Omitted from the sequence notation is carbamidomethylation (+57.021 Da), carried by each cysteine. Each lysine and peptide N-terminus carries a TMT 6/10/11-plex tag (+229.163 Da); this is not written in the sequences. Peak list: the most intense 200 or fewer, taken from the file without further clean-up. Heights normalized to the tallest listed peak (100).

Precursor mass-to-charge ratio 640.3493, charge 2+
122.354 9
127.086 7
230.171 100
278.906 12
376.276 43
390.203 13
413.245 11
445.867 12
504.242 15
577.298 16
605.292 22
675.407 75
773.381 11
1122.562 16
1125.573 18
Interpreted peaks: 230.171 -> whole tag, 376.276 -> y1, 390.203 -> b1, 504.242 -> b2, 577.298 -> a3, 605.292 -> b3, 675.407 -> y4, 773.381 -> b5
Candidates, best first:
#1 CNTPAMK (very strong)
Mods: only the fixed ones; Formula: C48[13C]8H96N12[15N]2O15S2; Theoretical neutral mass: 1278.6830 Da; Error: +0.8 ppm; Matched intensity: 77%; Backbone bonds with an ion: 5 of 6; From protein: Serine/threonine-protein kinase haspin (HASPIN, Q8TF76); Species: Homo sapiens; Measured neutral mass: 1278.684 Da

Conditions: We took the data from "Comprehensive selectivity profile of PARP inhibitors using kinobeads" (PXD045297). Sample organism: Homo sapiens. Sample details: material: lysate mix of HEK293, K-562, HepG2 cells and placenta; method: kinobeads pull-down, TMT labelled. The digest was prepared with trypsin.